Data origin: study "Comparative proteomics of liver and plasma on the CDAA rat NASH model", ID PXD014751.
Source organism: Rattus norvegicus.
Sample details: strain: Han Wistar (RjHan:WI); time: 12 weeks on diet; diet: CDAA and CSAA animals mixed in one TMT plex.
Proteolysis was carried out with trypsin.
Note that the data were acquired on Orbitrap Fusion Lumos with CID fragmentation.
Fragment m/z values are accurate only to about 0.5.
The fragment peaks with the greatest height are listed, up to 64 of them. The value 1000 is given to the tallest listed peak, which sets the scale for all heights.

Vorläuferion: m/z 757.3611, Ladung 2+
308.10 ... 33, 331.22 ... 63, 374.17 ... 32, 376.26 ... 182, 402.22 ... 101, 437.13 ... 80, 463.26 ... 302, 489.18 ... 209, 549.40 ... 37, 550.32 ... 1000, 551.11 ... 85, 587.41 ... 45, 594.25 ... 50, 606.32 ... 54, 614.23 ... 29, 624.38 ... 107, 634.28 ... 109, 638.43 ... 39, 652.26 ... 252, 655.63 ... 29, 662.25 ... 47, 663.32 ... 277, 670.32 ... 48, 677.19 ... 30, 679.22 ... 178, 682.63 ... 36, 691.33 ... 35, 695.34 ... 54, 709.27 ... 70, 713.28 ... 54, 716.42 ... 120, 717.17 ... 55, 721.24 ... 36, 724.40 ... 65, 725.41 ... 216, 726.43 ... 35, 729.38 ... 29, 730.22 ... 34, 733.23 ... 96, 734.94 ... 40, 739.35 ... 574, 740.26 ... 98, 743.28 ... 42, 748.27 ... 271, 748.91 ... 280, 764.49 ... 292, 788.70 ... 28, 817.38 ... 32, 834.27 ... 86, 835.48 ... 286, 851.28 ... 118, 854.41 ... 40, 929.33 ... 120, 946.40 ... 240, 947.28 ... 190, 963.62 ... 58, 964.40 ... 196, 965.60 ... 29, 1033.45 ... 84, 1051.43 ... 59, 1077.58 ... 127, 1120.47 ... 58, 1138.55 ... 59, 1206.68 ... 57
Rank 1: M[Oxidation]C[Carbamidomethyl]ENQATISSK[TMT6plex]
Posterior probability: 99%
Mods: oxidation on M1, carbamidomethylation on C2 and a TMT 6/10/11-plex tag on K11
Molecular formula: C57[13C]4H105N16[15N]O23S2
Error: -2.6 ppm
Share of listed intensity explained: 55%
Cleavages seen: 9 of 10
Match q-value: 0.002
From protein: Albumin (Alb, P02770)
Species: Rattus norvegicus
Order not fixed by the main ion series: M1-C2
Peak labels: 550.32 -> y(3), 463.26 -> y(2), 764.49 -> y(5), 835.48 -> y(6), 663.32 -> y(4), 748.27 -> prec-H2O++, 946.40 -> b(8)-H2O, 964.40 -> b(8), 376.26 -> y(1), 679.22 -> b(5), 1077.58 -> y(8), 851.28 -> b(7), 733.23 -> b(6)-NH3, 834.27 -> b(7)-NH3, 551.11 -> b(4), 1033.45 -> b(9)-H2O, 437.13 -> b(3), 1138.55 -> b(10), 1051.43 -> b(9), 1120.47 -> b(10)-H2O, 963.62 -> y(7), 1206.68 -> y(9), 662.25 -> b(5)-NH3, 308.10 -> b(2)